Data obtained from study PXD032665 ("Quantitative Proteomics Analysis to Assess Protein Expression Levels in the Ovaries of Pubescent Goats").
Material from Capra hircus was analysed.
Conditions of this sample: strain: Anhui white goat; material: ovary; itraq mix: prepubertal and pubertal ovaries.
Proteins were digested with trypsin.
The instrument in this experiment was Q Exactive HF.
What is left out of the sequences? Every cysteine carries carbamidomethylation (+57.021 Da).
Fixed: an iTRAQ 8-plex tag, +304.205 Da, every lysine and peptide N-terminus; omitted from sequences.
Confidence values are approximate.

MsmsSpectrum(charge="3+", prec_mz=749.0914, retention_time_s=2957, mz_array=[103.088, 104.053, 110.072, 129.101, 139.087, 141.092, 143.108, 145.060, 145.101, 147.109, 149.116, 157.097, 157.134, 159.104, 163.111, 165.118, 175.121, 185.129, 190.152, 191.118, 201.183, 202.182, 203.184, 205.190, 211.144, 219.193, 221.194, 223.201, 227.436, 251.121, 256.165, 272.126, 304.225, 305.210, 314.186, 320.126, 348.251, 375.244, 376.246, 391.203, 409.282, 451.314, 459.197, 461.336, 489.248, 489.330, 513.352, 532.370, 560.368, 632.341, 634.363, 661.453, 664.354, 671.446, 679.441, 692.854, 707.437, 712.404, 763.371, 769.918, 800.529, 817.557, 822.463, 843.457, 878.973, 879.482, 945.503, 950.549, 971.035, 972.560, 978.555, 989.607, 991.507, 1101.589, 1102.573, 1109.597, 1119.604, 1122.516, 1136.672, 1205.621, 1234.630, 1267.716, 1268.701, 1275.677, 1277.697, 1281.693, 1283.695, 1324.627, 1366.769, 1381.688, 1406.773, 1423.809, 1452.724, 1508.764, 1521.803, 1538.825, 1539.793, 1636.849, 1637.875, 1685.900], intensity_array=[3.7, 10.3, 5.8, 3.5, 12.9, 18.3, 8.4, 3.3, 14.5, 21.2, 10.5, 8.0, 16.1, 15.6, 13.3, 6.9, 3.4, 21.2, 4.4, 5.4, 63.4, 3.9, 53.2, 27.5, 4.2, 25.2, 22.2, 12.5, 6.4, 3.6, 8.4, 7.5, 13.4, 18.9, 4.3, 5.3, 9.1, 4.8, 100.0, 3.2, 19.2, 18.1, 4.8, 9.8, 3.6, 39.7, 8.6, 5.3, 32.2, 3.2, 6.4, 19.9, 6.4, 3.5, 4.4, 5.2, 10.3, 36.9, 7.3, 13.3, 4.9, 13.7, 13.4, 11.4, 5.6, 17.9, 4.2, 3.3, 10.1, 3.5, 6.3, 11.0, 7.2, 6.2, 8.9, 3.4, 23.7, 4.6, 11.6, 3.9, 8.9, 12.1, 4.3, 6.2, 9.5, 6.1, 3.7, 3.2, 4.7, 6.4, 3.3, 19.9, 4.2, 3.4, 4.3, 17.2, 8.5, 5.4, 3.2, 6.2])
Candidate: ALAFN(+0.98)GVMFGDRPLK [99%]
Modified residues: deamidation on N5
Molecular formula: C89[13C]14H165N25[15N]2O26S
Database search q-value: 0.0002
Order not shown by the fragments: G10-D11, P13-L14
Marked peaks:
451.31  y1
661.45  y3
817.56  y4
409.28  y4^2
989.61  y6
1136.67  y7
1267.72  y8
634.36  y8^2
1366.77  y9
1423.81  y10
712.40  y10^2
1538.83  y11
769.92  y11^2
1685.90  y12
843.46  y12^2
878.97  y13^2
376.25  b1
489.33  b2
560.37  b3
707.44  b4
822.46  b5
879.48  b6
978.56  b7
1109.60  b8
800.53  y4-17
972.56  y6-17
1406.77  y10-17
1521.80  y11-17
348.25  a1
461.34  a2
532.37  a3
679.44  a4
129.10  GV-28 internal
157.10  GV internal
157.13  LA-28 internal
185.13  LA internal
211.14  PL internal
272.13  N(+0.98)GV internal
320.13  FN(+0.98)G internal
104.05  imm(M)
305.21  tag ion